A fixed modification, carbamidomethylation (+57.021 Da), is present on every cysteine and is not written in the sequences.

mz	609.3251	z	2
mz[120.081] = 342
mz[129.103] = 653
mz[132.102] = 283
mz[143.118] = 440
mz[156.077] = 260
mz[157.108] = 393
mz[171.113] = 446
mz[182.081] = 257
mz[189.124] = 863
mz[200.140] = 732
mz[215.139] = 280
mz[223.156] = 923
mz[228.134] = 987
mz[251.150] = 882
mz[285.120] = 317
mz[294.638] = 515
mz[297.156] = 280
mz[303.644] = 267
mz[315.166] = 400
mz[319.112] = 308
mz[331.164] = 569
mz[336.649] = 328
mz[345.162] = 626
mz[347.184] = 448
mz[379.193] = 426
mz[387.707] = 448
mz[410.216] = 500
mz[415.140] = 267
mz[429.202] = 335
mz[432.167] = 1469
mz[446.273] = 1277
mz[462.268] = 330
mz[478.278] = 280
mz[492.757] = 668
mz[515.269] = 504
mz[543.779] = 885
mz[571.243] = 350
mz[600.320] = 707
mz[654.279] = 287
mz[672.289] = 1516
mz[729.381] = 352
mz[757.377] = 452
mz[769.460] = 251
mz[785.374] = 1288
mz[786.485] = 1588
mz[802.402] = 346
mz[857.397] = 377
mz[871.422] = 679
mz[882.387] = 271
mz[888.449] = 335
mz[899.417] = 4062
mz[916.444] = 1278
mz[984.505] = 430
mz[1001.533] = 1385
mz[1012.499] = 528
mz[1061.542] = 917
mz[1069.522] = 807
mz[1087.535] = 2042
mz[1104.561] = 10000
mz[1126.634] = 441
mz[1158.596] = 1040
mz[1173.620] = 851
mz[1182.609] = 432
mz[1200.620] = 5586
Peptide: RCDRTINLGL
Probability correct: 99%
Close rivals: none close
Monoisotopic mass: 1216.6346 Da
Error: +0.8 ppm
Share of listed intensity explained: 34%
Backbone bonds with an ion: 7 of 9
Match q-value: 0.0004
Observed mass: 1216.636 Da
Order not shown by the fragments: C2-D3, R4-T5
Peak annotations: 132.102 is y1; 171.113 is y2-H2O; 189.124 is y2; 336.649 is b5-NH3^2; 345.162 is b5^2; 415.140 is b3-NH3; 432.167 is b3; 515.269 is b8^2; 543.779 is b9^2; 571.243 is b4-NH3; 600.320 is precursor-H2O^2; 672.289 is b5-NH3; 769.460 is y7-NH3; 785.374 is b6-NH3; 786.485 is y7; 802.402 is b6; 888.449 is a7; 899.417 is b7-NH3; 916.444 is b7; 1012.499 is b8-NH3; 1061.542 is y9; 1069.522 is b9-NH3

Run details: Source species: Caenorhabditis elegans. Recorded for this sample: strain: syp-4::ha(ie29); gfp::cosa-1(meIs8); genotype: HA-tagged SYP-4, GFP-tagged COSA-1; material: meiotic nuclei from germline; time: young adult (48 hours after L1); medium: peptone-enriched nematode growth medium with E. coli OP50; treatment: bait: anti-HA antibody (SYP-4::HA); extract: anti-HA immunoprecipitation, in-gel digestion. The protein sample was treated with chymotrypsin for digestion.